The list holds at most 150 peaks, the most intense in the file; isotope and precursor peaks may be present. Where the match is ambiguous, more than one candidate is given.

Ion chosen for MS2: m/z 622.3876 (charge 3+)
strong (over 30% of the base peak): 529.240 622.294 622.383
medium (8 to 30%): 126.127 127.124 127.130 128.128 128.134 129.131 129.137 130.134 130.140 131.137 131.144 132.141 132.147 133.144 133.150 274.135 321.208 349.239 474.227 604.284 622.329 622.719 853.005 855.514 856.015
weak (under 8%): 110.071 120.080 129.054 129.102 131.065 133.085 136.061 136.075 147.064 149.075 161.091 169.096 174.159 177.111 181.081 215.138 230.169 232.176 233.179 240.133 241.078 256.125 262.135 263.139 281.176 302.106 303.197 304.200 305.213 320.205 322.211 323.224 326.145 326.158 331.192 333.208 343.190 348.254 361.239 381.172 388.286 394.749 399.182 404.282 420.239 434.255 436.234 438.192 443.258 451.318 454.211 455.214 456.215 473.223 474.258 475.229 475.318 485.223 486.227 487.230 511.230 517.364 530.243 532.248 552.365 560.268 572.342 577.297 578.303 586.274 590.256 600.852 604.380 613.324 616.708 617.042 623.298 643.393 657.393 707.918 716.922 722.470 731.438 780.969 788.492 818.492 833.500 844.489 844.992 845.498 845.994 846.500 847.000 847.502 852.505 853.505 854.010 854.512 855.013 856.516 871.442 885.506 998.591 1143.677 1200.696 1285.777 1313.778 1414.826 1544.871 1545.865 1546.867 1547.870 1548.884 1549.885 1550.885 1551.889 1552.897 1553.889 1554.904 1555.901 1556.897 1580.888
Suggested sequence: [TMTpro]-VLRDNIQGITK[TMTpro] (80%)
Measured neutral mass: 1864.141 Da
Identified fragments:
- 126.127: reporter
- 127.124: reporter
- 127.130: reporter
- 128.128: reporter
- 128.134: reporter
- 129.131: reporter
- 129.137: reporter
- 130.134: reporter
- 130.140: reporter
- 131.137: reporter
- 131.144: reporter
- 132.141: reporter
- 132.147: reporter
- 133.144: reporter
- 133.150: reporter
- 305.213: cleaved tag
- 394.749: b4++
- 404.282: b1
- 443.258: b5-NH3++
- 451.318: y1
- 517.364: b2
- 552.365: y2
- 572.342: b7++
- 600.852: b8++
- 616.708: parent-NH3+++
- 617.042: parent-NH3+++ iso1
- 622.383: parent+++
- 622.719: parent+++ iso1
- 657.393: b9++
- 707.918: b10++
- 722.470: y4
- 731.438: y10++
- 788.492: b4
- 833.500: y5-NH3
- 885.506: b5-NH3
- 998.591: b6-NH3
- 1143.677: b7
- 1200.696: b8
- 1285.777: a9
- 1313.778: b9
- 1414.826: b10

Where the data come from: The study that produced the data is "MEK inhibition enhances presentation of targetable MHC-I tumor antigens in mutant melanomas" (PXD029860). The sample under study is from Homo sapiens. The sample: strain: SK-MEL-2; material: melanoma cells. Digestion of the proteins employed trypsin. Spectra from Orbitrap Exploris 480, fragmentation method HCD.